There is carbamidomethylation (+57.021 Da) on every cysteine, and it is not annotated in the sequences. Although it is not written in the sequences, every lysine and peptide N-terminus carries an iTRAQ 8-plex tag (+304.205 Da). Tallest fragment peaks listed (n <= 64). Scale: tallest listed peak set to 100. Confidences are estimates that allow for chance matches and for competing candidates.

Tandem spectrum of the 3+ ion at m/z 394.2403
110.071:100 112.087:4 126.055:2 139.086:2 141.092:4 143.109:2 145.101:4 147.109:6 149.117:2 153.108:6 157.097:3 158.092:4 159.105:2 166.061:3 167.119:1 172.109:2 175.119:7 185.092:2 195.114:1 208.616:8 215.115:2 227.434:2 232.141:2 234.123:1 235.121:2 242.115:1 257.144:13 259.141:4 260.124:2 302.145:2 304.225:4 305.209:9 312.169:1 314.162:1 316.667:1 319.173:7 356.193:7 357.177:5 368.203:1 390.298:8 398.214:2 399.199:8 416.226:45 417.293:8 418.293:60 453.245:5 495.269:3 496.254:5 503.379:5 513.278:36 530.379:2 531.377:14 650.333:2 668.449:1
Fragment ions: 175.119 is y1; 232.141 is y2; 319.173 is y3; 416.226 is y4; 208.616 is y4++; 513.278 is y5; 257.144 is y5++; 650.333 is y6; 418.293 is b1; 531.377 is b2; 668.449 is b3; 158.092 is y1-NH3; 215.115 is y2-NH3; 302.145 is y3-NH3; 398.214 is y4-H2O; 399.199 is y4-NH3; 495.269 is y5-H2O; 496.254 is y5-NH3; 316.667 is y6-H2O++; 390.298 is a1; 157.097 is int PS-CO; 167.119 is int PP-CO; 185.092 is int PS; 195.114 is int PP; 235.121 is int HP; 242.115 is int PSG; 110.071 is immonium H; 112.087 is immonium R-NH3
Best match: LIHPPSGR
ID confidence: 99%
PTMs: only the fixed ones; Formula: C46[13C]7H89N16[15N]O13; Backbone bonds with an ion: 7 of 7; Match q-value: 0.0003; Precursor neutral mass: 1179.699 Da

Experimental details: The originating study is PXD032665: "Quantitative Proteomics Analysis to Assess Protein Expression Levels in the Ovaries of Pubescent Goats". The sample under study is from Capra hircus. Experimental condition: strain: Anhui white goat; material: ovary; itraq mix: prepubertal and pubertal ovaries. The digesting enzyme was trypsin. Acquisition instrument: Q Exactive HF.